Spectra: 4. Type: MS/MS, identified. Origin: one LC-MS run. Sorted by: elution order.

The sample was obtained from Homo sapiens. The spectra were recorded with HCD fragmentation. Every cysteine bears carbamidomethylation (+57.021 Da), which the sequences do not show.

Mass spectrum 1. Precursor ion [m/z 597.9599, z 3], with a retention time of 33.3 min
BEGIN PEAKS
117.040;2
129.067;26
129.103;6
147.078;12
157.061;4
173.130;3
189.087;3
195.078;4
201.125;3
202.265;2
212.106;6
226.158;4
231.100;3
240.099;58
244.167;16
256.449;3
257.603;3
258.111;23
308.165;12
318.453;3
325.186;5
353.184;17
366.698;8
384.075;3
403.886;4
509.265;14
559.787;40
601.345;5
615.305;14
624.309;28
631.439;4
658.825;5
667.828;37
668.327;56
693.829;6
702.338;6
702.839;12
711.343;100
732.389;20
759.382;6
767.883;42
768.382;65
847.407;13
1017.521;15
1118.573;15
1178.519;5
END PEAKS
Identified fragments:
240.099 b2-H2O
353.184 b3-H2O
366.698 y6²⁺
509.265 y9²⁺
559.787 y10²⁺
615.305 y11-H2O²⁺
624.309 y11²⁺
658.825 y12-H2O²⁺
667.828 y12²⁺
668.327 y12²⁺ iso1
702.338 y13-H2O²⁺
702.839 y13-NH3²⁺
711.343 y13²⁺
732.389 y6
767.883 y14²⁺
768.382 y14²⁺ iso1
1017.521 y9
1118.573 y10
Best hit: EQLSSETGLDMRVVQ(deam)V, probability 0.90
Intensity explained: 75%
Observed mass: 1790.858 Da

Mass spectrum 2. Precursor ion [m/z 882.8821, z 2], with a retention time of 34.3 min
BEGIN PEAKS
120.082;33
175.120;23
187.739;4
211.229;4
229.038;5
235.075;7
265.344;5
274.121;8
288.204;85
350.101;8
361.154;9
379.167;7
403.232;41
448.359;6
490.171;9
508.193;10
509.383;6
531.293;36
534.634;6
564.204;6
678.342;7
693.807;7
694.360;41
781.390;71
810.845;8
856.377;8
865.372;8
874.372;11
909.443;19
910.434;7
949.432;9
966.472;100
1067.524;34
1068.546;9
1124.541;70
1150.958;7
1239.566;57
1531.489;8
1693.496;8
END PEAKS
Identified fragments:
120.082 imm. F
175.120 y1
235.075 int(SM(ox))
274.121 b3-H2O
288.204 y2
361.154 b4-H2O
379.167 b4
403.232 y3
508.193 b5-H2O
531.293 y4
693.807 y12²⁺
694.360 y5
781.390 y6
810.845 y14²⁺
874.372 p-NH3²⁺
909.443 y7
949.432 y8-NH3
966.472 y8
1067.524 y9
1124.541 y10
1239.566 y11
Best hit: GSFSM(ox)DGTGQSYQDLR, probability 0.99
Intensity explained: 85%
Source protein: LIM/homeobox protein Lhx4 (LHX4, Q969G2)
Protein's organism: Homo sapiens
Observed mass: 1763.750 Da

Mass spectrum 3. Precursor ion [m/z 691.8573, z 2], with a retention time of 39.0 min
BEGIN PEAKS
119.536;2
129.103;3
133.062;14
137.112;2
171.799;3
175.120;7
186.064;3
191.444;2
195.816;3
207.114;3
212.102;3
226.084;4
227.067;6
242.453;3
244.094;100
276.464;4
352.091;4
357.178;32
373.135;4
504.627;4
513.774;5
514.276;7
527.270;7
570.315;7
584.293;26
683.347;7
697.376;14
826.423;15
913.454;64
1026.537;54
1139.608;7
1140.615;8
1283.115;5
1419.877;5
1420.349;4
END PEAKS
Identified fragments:
175.120 y1
226.084 b2-H2O
227.067 b2-NH3
244.094 b2
357.178 b3
513.774 y9²⁺
527.270 y4
570.315 y10²⁺
584.293 y5
683.347 p-NH3²⁺
697.376 y6
826.423 y7
913.454 y8
1026.537 y9
Best hit: DQILSELGHTNR, probability 0.99
Intensity explained: 79%
Source protein: LIM/homeobox protein Lhx4 (LHX4, Q969G2)
Protein's organism: Homo sapiens
Observed mass: 1381.700 Da

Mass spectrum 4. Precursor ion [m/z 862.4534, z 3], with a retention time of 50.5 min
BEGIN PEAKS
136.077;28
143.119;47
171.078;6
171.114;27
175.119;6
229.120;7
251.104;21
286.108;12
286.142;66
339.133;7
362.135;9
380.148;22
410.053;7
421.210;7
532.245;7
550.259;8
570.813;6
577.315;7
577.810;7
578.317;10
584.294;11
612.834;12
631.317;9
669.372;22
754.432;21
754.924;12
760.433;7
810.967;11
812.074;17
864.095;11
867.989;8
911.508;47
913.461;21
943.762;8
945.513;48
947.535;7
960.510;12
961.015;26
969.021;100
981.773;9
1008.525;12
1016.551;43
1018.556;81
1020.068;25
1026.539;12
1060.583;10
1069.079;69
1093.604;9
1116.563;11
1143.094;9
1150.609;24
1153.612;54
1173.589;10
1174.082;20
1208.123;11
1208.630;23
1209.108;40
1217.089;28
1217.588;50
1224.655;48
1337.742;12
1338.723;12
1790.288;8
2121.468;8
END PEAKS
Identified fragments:
136.077 imm. Y
143.119 a2
171.114 b2
175.119 y1
229.120 int(LD)
286.142 b3
362.135 int(DYT-H2O)
380.148 int(DYT)
532.245 b5-H2O
550.259 b5
577.315 y11²⁺
612.834 y12²⁺
631.317 b6-H2O
669.372 y13²⁺
754.432 y15²⁺
760.433 y7
810.967 y16²⁺
867.989 y17²⁺
911.508 y18²⁺
913.461 b18²⁺
945.513 y9
960.510 y19-NH3²⁺
961.015 y19-NH3²⁺ iso1
969.021 y19²⁺
1016.551 y10
1018.556 y20²⁺
1069.079 y21²⁺
1150.609 y22²⁺
1153.612 y11
1208.123 y23²⁺
1208.630 y23²⁺ iso1
1224.655 y12
1337.742 y13
Best hit: GLDYTVDSNLGIIAHAGQGVSQTLR, probability 0.99
Intensity explained: 69%
Source protein: LIM/homeobox protein Lhx4 (LHX4, Q969G2)
Protein's organism: Homo sapiens
Observed mass: 2584.338 Da